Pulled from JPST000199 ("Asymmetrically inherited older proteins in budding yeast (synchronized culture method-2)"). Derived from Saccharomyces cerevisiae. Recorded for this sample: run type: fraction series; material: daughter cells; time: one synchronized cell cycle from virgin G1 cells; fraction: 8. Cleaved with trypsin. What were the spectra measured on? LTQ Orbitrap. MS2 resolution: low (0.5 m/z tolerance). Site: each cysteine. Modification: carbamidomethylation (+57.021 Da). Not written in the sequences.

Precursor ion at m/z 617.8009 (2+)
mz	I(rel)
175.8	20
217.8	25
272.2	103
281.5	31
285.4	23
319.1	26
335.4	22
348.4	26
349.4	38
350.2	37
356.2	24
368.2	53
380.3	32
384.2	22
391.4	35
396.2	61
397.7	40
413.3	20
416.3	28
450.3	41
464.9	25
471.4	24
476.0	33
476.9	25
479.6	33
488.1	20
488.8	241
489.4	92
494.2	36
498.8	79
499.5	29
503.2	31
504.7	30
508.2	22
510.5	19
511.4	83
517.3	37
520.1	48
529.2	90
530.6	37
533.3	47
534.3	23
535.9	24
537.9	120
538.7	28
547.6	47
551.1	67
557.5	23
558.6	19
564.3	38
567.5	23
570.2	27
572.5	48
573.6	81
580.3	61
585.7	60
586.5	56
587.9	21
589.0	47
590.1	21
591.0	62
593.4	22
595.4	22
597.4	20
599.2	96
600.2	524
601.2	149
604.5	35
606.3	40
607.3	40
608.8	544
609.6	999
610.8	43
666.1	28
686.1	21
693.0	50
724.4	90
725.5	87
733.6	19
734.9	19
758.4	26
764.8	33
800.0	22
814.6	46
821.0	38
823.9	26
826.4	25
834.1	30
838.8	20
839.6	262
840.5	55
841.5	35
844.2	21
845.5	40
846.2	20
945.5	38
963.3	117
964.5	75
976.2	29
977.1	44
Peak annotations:
m/z 391.4: y3
m/z 724.4: y6
m/z 839.6: y7
m/z 488.8: y8^2
m/z 396.2: b4
m/z 511.4: b5
m/z 494.2: b5-NH3
m/z 826.4: b8-H2O
m/z 608.8: parent-H2O^2
m/z 840.5: y7 iso1
Potential peptides:
* GSNHDDAFLPR(+6.02) | firm, 99%
Calculated mass: 1233.5834 Da; Error: +3.1 ppm; Matched intensity: 22%; Backbone bonds with an ion: 4 of 10; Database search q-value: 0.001; Protein: Uncharacterized protein YPR148C (YPR148C, Q06523); Species: Saccharomyces cerevisiae; Neutral mass: 1233.587 Da; Order not shown by the fragments: G1-N3, D6-F8, L9-R11